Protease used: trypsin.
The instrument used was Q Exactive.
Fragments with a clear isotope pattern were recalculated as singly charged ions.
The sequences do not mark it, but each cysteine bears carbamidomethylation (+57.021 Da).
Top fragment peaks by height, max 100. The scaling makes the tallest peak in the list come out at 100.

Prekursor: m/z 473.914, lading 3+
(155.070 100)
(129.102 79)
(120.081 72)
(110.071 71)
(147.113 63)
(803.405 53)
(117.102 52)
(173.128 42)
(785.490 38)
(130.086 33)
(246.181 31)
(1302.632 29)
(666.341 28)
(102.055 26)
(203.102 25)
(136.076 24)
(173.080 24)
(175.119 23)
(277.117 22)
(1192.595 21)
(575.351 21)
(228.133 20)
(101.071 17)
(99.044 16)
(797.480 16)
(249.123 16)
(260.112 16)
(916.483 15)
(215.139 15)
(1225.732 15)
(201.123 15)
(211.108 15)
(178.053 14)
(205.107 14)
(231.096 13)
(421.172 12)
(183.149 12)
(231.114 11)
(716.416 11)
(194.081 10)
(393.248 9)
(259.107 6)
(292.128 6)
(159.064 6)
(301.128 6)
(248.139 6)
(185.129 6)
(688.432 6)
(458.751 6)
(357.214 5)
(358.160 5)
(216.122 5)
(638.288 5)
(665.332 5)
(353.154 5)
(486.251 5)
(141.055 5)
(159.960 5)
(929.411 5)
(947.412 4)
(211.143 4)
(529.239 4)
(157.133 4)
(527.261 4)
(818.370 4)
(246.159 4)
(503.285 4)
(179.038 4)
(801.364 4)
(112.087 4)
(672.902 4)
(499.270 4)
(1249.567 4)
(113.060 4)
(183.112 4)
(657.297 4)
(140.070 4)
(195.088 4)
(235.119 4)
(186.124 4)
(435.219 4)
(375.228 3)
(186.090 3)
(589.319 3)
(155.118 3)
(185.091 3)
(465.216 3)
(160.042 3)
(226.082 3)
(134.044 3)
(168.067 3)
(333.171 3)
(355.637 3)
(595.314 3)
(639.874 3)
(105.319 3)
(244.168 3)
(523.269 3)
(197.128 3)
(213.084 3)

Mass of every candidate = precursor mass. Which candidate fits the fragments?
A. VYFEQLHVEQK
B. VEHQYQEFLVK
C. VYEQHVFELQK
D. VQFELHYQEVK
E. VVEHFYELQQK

D

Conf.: 99%
Assigned peaks: imm. Q = 101.071, imm. E = 102.055, imm. H = 110.071, imm. F = 120.081, y1-H2O = 129.102, y1-NH3 = 130.086, imm. Y = 136.076, y1 = 147.113, b2-NH3 = 211.108, b2 = 228.133, y2 = 246.181, y3-H2O = 357.214, y3 = 375.228, internal-YQE = 421.172, y7++ = 458.751, y4-NH3 = 486.251, y4 = 503.285, b8++ = 523.269, internal-FELH = 527.261, y5 = 666.341, y6 = 803.405, y7 = 916.483, y9 = 1192.595, y10-H2O = 1302.632